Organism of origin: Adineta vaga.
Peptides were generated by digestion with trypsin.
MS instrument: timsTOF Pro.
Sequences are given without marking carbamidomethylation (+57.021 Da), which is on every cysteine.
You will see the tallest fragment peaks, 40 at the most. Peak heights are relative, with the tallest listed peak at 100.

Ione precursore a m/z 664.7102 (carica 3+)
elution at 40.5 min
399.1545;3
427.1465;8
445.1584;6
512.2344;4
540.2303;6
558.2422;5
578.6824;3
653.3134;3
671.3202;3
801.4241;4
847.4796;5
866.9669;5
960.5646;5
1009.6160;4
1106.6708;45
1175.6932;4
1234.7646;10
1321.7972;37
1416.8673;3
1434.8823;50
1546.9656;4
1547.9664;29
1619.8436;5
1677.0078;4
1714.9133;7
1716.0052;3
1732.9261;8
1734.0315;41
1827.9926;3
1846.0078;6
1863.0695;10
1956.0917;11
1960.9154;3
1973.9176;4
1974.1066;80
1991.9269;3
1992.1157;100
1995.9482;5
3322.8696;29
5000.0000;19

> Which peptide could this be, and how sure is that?
EEGEILSKPPTRPANILK, probability 99%

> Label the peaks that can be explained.
1009.6160 -> y9; 1106.6708 -> y10; 1234.7646 -> y11; 1321.7972 -> y12; 1434.8823 -> y13; 1547.9664 -> y14; 1677.0078 -> y15; 1734.0315 -> y16; 578.6824 -> y16^3+; 1863.0695 -> y17; 445.1584 -> b4; 558.2422 -> b5; 671.3202 -> b6; 1619.8436 -> b15; 1732.9261 -> b16; 866.9669 -> b16^2+; 1846.0078 -> b17; 1416.8673 -> y13-H2O; 1716.0052 -> y16-H2O; 427.1465 -> b4-H2O; 540.2303 -> b5-H2O; 653.3134 -> b6-H2O; 801.4241 -> b15-H2O^2+; 1714.9133 -> b16-H2O; 1827.9926 -> b17-H2O; 1992.1157 -> precursor